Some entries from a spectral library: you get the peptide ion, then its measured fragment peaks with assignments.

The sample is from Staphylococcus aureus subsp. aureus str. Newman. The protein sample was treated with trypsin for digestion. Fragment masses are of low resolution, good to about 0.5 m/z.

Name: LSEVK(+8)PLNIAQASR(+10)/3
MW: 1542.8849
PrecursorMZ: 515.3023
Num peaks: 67
157.2 1
171.2 1
173.1 2 a2+
185.1 2 y1+
199.2 2
201.1 5 b2+
215.2 2
227.4 2
228.2 2
236.1 2
242.1 2
243.2 4
271.5 4
287.3 2
312.1 5
328.2 4 y6++
330.0 3
342.2 2
343.3 10 y3+
370.3 2
380.1 3
401.3 3 a4+
429.1 7
436.5 8
445.3 6 b8++
448.8 26 y12+++
471.3 39 y4+
487.7 10
497.2 14
501.7 19 b9++
503.8 11
506.1 16
537.3 7
542.3 31 y5+
558.3 7
574.4 5
599.2 4
607.8 22 y11++
651.5 13
655.4 10 y6+
662.5 12 b6+
663.5 18 y12-H2O++
671.7 21
672.6 100 y12++
673.5 13
715.9 52 y13++
720.9 18
721.5 4
742.5 4
743.6 4
775.5 2 b7+
786.5 11
787.5 8
801.6 2
818.7 2
827.5 1
844.5 2
857.6 1
866.6 5
882.4 1
888.7 1
889.6 12 b8+
890.6 2 b8+ isotope
960.7 2
979.7 2 y9+
1002.7 3 b9+
1073.9 1
Confidence in the match: confident

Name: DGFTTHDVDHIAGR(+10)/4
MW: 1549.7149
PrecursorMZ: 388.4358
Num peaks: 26
120.0 1 imm F
145.1 2 a2+
173.0 3 b2+
274.1 10
275.1 2
302.1 4 b3-H2O+
313.2 2 y3+
320.1 2 b3+
344.0 4
345.7 3
355.3 2
364.7 10
375.2 11
377.6 16 y10+++
379.6 89
405.3 6
411.4 100 y11+++
454.4 7
460.4 63 y12+++
461.1 3
473.6 3
479.4 11 y13+++
482.7 7
506.1 4
515.4 2 y9++
563.4 2
Confidence in the match: confident

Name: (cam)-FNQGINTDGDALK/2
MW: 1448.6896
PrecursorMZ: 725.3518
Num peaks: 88
228.1 1
232.0 5
244.1 2
260.1 2 y2+
262.2 2
271.2 1
274.1 4
284.2 2
319.1 19 b2+
331.2 3 y3+
336.2 6
338.2 3
356.1 2
385.2 3
396.3 2
399.4 2
425.3 2
430.3 5 b3-NH3+
447.2 26 b3+
453.3 4
459.3 3
487.1 12 b4-NH3+
494.2 4
503.3 18 y5+
504.3 21 b4+
523.3 5
540.4 9
555.3 5
566.3 7 y11++
589.4 11 a5+
590.8 10
594.3 14
600.3 12 b5-NH3+
617.4 20 b5+
618.4 18 y6+
623.4 8 y12++
694.1 13
698.7 7
699.6 7
703.0 16
707.7 50
708.4 18
716.3 31 precursor-H2O++
717.1 10
758.6 2
811.3 2
815.6 8
816.5 6
832.6 9 b7+
833.5 100 y8+
872.6 5
873.8 4
886.6 4
895.7 4
908.6 12
909.6 34
910.5 7
930.6 9
946.6 23 y9+
979.7 8
980.7 16
986.7 6
987.7 11
995.7 5
1003.6 99 y10+
1050.6 5
1051.7 8
1052.7 2
1101.9 2
1102.6 2
1113.8 5
1114.7 21
1119.7 3 b10+
1131.7 43 y11+
1164.8 2
1173.8 3
1180.6 6
1187.8 6
1190.6 4 b11+
1239.0 2
1239.9 2
1245.7 5 y12+
1256.7 9
1269.7 2
1286.6 7 b12-NH3+
1294.7 1
1303.2 3
1303.9 5
Confidence in the match: fairly confident